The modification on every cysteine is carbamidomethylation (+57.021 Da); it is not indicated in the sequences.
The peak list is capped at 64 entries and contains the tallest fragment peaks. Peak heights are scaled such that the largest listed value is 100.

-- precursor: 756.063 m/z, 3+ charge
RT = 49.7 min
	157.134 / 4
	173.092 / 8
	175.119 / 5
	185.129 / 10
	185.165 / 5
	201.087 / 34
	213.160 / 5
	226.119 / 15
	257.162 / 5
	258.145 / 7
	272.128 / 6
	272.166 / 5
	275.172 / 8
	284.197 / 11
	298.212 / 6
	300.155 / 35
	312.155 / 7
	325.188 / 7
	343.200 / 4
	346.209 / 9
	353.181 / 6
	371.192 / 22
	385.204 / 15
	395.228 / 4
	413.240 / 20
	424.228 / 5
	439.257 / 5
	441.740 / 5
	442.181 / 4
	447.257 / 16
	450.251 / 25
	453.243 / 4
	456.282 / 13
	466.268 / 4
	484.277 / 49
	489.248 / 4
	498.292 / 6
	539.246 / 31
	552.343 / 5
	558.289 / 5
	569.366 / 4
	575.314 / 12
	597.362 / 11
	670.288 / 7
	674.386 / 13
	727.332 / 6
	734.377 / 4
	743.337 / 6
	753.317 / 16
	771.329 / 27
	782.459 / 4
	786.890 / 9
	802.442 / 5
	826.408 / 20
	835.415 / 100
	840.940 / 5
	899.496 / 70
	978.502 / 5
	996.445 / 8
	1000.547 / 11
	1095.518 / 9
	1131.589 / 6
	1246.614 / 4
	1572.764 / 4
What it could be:
1. AEVIAIPPGTADMTPQVQTAQK - almost certain
Formula: C98H164N26O33S | Theoretical neutral mass: 2265.1675 Da | Backbone bonds with an ion: 16 of 21 | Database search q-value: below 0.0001 | From protein: Branched-chain amino acid ABC transporter, amino acid-binding protein (FRAAL3527, Q0RJZ0) | Protein positions: 244-265 | Organism: Frankia alni | Observed mass: 2265.167 Da | Order not fixed by the main ion series: A1-E2, P8-A11, Q21-K22
Matched peaks:
y16^2+	835.415
y8	899.496
b5	484.277
b3	300.155
b2	201.087
internal PPGTAD	539.246
y8^2+	450.251
y16-H2O^2+	826.408
b4	413.240
y4	447.257
internal PQ	226.119
y6	674.386
a5	456.282
y5	575.314
b6	597.362
y9	1000.547
internal VIA	284.197
internal IA	185.129
y15^2+	786.890
y3	346.209
a2	173.092
y2	275.172
y2-NH3	258.145
internal PQV	325.188
internal IAI	298.212
y10	1131.589
internal PPGT	353.181
y2-H2O	257.162
internal VI	213.160
y7	802.442
internal VI-CO	185.165
y5-NH3	558.289
y8-NH3^2+	441.740
internal PQVQ	453.243
internal IA-CO	157.134
y11	1246.614
a6	569.366
b5-H2O	466.268
y15	1572.764
b4-H2O	395.228

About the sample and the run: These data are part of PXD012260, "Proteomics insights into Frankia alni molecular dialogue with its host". Sample source (organism): Frankia alni ACN14a. The sample: strain: ACN14a. The protease here was trypsin. For these measurements the instrument was Q Exactive.